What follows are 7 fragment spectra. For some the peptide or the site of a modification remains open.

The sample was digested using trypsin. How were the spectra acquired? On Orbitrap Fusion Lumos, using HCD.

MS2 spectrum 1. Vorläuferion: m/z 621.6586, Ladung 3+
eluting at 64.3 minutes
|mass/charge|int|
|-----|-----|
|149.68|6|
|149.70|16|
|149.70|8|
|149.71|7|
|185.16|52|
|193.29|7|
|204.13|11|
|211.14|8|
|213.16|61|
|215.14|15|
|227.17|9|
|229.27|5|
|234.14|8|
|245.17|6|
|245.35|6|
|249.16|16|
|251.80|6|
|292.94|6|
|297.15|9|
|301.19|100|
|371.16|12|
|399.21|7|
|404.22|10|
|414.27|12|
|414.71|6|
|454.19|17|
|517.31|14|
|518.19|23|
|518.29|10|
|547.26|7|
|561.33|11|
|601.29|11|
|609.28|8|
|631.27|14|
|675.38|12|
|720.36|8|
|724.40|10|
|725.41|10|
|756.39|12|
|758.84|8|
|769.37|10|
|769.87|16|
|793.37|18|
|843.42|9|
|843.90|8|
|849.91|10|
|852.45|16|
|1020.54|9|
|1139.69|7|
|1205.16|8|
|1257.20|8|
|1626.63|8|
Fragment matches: 204.13 y2, 301.19 y3, 414.27 y4, 561.33 y5, 724.40 y6, 852.45 y7, 1020.54 y9, 769.37 y14++, 213.16 b2, 843.42 b8, 185.16 a2, 211.14 int. IP, 227.17 int. LI, 297.15 int. PAQ, 371.16 int. PGTD, 518.19 int. PGTDM[Oxidation], 720.36 int. PAQYFL, 769.87 y14++ 13C
First choice: VLIPGTDM[Oxidation]PAQYFLPGK
ID confidence: 0.60
Also possible: VLIP[Oxidation]GTDMPAQYFLPGK, 0.40
Positional isomers that this scan does not fully resolve.

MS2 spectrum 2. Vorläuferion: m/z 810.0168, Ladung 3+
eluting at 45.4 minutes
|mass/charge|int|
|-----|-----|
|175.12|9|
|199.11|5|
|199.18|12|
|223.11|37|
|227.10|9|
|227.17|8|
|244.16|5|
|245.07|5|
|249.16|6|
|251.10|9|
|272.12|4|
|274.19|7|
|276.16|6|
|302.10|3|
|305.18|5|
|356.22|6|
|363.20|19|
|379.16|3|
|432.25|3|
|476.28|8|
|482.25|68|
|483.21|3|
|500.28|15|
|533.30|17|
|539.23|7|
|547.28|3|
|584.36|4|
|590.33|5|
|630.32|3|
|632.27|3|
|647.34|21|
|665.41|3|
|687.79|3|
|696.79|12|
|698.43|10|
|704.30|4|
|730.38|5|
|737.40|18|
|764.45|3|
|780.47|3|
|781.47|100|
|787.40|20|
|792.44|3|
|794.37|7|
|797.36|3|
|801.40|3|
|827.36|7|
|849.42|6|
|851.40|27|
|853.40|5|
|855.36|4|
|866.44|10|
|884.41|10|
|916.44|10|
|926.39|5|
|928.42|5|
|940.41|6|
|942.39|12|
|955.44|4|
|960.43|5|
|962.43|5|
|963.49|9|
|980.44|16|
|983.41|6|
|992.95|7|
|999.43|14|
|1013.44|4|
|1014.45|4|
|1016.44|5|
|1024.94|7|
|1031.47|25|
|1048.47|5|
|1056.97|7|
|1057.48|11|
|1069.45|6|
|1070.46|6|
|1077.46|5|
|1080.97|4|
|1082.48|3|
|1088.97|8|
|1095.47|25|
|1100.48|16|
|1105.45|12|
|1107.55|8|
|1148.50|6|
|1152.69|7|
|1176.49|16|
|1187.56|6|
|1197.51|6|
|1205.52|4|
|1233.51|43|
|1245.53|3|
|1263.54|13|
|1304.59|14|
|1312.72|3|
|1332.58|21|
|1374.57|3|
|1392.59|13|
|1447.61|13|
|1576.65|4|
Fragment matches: 175.12 y1, 276.16 y2, 363.20 y3, 476.28 y4, 533.30 y5, 647.34 y6, 794.37 y7, 851.40 y8, 980.44 y9, 1095.47 y10, 960.43 y17++, 1024.94 y18++, 1088.97 y19++, 251.10 b2, 379.16 b3, 827.36 b6, 942.39 b7, 1105.45 b8, 1176.49 b9, 1233.51 b10, 1332.58 b11, 1447.61 b12, 1576.65 b13, 630.32 y6-NH3, 730.38 y7-CH4SO, 787.40 y8-CH4SO, 916.44 y9-CH4SO, 962.43 y9-H2O, 1031.47 y10-CH4SO, 1077.46 y10-H2O, 539.23 y10-H2O++, 1187.56 y12-CH4SO, 1304.59 y13-H2O, 928.42 y17-CH4SO++, 992.95 y18-CH4SO++, 1016.44 y18-NH3++, 1056.97 y19-CH4SO++, 223.11 a2, 1148.50 a9, 272.12 int. GVD, 302.10 int. DEG, 1057.48 y19-CH4SO++ 13C
First choice: SYQEYRDYAGVDEGM[Oxidation]NGLSTR picked at isotope +1
ID confidence: 0.99
Also possible: none
Monoisotopic mass: 2426.0445 Da; Order not shown by the fragments: S1-Y2, Y5-R6

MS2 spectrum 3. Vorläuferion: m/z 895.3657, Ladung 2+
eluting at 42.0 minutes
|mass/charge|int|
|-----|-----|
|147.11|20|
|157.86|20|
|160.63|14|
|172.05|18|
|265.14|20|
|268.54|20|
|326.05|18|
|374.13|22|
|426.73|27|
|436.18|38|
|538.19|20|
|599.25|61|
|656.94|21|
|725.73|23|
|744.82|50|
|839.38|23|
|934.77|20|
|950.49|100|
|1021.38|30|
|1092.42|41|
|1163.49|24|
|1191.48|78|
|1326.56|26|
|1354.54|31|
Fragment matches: 147.11 y1, 436.18 y3, 599.25 y4, 744.82 y12++, 1021.38 b9, 1092.42 b10, 1191.48 b11, 1354.54 b12, 538.19 b10-NH3++, 1163.49 a11
First choice: GEDARDFDDAVYC[Carbamidomethyl]EK
ID confidence: 0.90
Also possible: none
Monoisotopic mass: 1788.7261 Da; Order not shown by the fragments: G1-D3, A4-D9, C13-E14

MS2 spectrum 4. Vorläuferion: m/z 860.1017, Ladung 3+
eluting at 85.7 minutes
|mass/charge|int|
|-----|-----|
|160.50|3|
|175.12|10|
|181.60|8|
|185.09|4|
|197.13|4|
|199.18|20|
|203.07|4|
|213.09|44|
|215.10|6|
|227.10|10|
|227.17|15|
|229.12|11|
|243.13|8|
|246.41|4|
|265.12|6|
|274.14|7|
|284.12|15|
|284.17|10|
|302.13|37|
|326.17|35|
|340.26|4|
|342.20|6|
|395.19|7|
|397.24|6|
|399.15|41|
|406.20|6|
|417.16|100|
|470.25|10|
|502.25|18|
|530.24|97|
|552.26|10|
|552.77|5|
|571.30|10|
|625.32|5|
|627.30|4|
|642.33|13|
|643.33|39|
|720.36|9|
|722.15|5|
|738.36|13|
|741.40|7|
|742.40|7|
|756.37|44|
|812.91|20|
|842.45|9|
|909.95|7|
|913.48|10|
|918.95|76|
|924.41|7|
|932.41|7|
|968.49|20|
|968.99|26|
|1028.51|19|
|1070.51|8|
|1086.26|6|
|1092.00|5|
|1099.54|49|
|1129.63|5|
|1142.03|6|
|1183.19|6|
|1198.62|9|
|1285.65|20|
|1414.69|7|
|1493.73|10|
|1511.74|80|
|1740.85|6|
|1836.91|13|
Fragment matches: 284.17 y2, 470.25 y3, 571.30 y4, 642.33 y5, 741.40 y6, 842.45 y7, 913.48 y8, 1028.51 y9, 1099.54 y10, 1198.62 y11, 1285.65 y12, 1414.69 y13, 1511.74 y14, 756.37 y14++, 812.91 y15++, 1836.91 y17, 918.95 y17++, 968.49 y18++, 203.07 b2, 302.13 b3, 417.16 b4, 530.24 b5, 643.33 b6, 742.40 b7, 1493.73 y14-H2O, 909.95 y17-H2O++, 284.12 b3-H2O, 399.15 b4-H2O, 625.32 b6-H2O, 274.14 a3, 502.25 a5, 185.09 int. PD-CO, 197.13 int. VP, 199.18 int. IL-CO, 213.09 int. PD, 215.10 int. VD, 227.10 int. PE, 227.17 int. IL, 229.12 int. DI, 326.17 int. PDL, 342.20 int. DIL, 552.26 int. PDLPE, 968.99 y18++ 13C
First choice: [Formyl]-SSVDILVPDLPESVADATVATWHK
ID confidence: 0.75
Also possible: S[Formyl]SVDILVPDLPESVADATVATWHK, 0.05; SS[Formyl]VDILVPDLPESVADATVATWHK, 0.05
Positional isomers that this scan does not fully resolve.

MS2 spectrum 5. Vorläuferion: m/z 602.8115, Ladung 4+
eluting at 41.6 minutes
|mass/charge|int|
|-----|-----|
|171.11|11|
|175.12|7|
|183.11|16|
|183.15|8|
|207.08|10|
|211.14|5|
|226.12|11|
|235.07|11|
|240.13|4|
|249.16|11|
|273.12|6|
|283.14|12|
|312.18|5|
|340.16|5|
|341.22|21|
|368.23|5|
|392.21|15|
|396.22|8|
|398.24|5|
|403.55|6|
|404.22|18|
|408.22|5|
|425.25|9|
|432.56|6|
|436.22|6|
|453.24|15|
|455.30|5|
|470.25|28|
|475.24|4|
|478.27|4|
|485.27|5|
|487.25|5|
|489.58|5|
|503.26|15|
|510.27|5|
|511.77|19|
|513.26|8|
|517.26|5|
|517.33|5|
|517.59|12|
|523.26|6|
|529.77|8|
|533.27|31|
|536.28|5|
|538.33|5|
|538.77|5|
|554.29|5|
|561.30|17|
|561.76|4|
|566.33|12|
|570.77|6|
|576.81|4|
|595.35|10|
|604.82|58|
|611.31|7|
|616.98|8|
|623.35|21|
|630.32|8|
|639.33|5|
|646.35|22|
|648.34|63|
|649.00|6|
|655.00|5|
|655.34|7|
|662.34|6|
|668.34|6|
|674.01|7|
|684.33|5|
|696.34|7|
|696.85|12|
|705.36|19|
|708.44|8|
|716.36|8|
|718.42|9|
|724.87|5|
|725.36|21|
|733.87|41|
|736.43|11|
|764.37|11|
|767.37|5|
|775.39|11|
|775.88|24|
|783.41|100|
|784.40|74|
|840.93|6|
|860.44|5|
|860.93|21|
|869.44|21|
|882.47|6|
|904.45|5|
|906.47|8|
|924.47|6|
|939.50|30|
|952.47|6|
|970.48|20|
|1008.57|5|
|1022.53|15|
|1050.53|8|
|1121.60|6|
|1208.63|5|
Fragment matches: 175.12 y1, 404.22 y4, 533.27 y5, 646.35 y6, 783.41 y7, 392.21 y7++, 882.47 y8, 939.50 y9, 470.25 y9++, 171.11 b2, 341.22 b4, 566.33 b6, 623.35 b7, 736.43 b8, 718.42 b8-H2O, 538.33 a6, 595.35 a7, 708.44 a8, 273.12 int. TGN, 283.14 int. GPQ, 340.16 int. GPQG, 396.22 int. IGPQ, 554.29 int. PQGLTG
First choice: LGIGPQGLTGNSSVM[Carbamidomethyl]GVHIESAAR
ID confidence: 0.30
Also possible: another sequence or form, 0.70

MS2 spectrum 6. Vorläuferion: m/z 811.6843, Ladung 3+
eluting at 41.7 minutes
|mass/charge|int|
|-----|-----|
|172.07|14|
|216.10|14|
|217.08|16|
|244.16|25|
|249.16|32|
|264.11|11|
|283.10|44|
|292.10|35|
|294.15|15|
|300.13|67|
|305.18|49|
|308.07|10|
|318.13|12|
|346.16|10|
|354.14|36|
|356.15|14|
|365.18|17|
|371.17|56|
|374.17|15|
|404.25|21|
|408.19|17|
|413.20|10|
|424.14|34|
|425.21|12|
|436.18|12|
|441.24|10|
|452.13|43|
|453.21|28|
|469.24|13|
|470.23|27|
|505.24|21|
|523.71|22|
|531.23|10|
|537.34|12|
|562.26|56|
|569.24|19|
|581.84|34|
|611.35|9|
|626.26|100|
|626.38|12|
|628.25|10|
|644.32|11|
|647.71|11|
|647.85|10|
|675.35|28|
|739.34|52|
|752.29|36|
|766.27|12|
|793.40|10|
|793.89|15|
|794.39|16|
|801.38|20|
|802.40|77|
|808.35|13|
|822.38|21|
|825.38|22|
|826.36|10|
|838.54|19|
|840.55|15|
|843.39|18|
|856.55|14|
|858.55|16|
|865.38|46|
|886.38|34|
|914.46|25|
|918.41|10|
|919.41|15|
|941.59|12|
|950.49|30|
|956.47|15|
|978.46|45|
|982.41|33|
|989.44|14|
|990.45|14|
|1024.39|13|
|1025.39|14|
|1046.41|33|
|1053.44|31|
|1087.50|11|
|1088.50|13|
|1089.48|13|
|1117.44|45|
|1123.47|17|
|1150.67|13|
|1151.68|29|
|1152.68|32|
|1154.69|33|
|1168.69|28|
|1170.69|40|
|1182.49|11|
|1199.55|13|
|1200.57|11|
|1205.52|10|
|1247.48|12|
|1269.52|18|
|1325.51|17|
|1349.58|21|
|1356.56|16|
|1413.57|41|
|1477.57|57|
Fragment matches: 569.24 y5, 626.26 y6, 739.34 y7, 886.38 y8, 1046.41 y9, 523.71 y9++, 1117.44 y10, 1477.57 y14, 982.41 y19++, 172.07 b2, 300.13 b3, 371.17 b4, 470.23 b5, 843.39 b9, 956.47 b10, 822.38 y8-CH4SO, 1053.44 y10-CH4SO, 1182.49 y11-CH4SO, 1269.52 y12-CH4SO, 1356.56 y13-CH4SO, 1413.57 y14-CH4SO, 283.10 b3-NH3, 354.14 b4-NH3, 453.21 b5-NH3, 825.38 b9-H2O, 826.36 b9-NH3, 374.17 int. GTNT
First choice: NGQAVGTNTIGSSEAC[Carbamidomethyl]M[Oxidation]LGGM[Dioxidation]AMK
ID confidence: 0.50
Also possible: NGQAVGTNTIGSSEAC[Carbamidomethyl]M[Oxidation]LGGMAM[Dioxidation]K, 0.40
Positional isomers that this scan does not fully resolve.

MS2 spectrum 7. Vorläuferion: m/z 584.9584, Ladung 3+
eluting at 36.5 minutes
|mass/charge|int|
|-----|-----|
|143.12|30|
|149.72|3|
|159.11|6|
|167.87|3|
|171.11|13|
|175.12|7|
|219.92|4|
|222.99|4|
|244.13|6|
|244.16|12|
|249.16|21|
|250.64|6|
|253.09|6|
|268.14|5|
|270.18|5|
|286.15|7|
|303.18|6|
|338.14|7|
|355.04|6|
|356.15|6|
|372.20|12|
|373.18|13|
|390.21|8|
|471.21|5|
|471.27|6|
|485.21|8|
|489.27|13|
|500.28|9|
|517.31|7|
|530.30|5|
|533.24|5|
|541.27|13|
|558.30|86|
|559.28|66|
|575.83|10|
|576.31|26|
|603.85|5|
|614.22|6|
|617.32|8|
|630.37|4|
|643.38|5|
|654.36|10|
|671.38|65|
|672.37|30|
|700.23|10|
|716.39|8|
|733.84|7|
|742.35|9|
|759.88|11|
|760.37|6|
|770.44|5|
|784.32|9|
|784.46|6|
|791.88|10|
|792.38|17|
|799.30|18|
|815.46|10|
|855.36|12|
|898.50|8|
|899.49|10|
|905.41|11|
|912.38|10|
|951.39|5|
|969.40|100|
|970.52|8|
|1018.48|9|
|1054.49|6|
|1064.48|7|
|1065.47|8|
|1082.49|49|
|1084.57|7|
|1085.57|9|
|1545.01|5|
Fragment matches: 175.12 y1, 303.18 y2, 390.21 y3, 489.27 y4, 558.30 y5, 671.38 y6, 784.46 y7, 898.50 y8, 1084.57 y10, 742.35 y13++, 791.88 y14++, 171.11 b2, 270.18 b3, 784.32 b7, 855.36 b8, 969.40 b9, 485.21 b9++, 1082.49 b10, 286.15 y2-NH3, 372.20 y3-H2O, 373.18 y3-NH3, 471.27 y4-H2O, 541.27 y5-NH3, 654.36 y6-NH3, 733.84 y13-NH3++, 759.88 y14-CH4SO++, 905.41 b9-CH4SO, 951.39 b9-H2O, 1018.48 b10-CH4SO, 1064.48 b10-H2O, 1065.47 b10-NH3, 143.12 a2, 1054.49 a10, 253.09 int. DH, 792.38 y14++ 13C, 1085.57 y10 13C
First choice: AVVM[Oxidation]DHDANIIS[Dehydrated]VSQR
ID confidence: 0.85
Also possible: AVVMDH[Oxidation]DANIIS[Dehydrated]VSQR, 0.05
Positional isomers that this scan does not fully resolve.
Monoisotopic mass: 1751.8625 Da; Order not shown by the fragments: A1-V2, M4-H6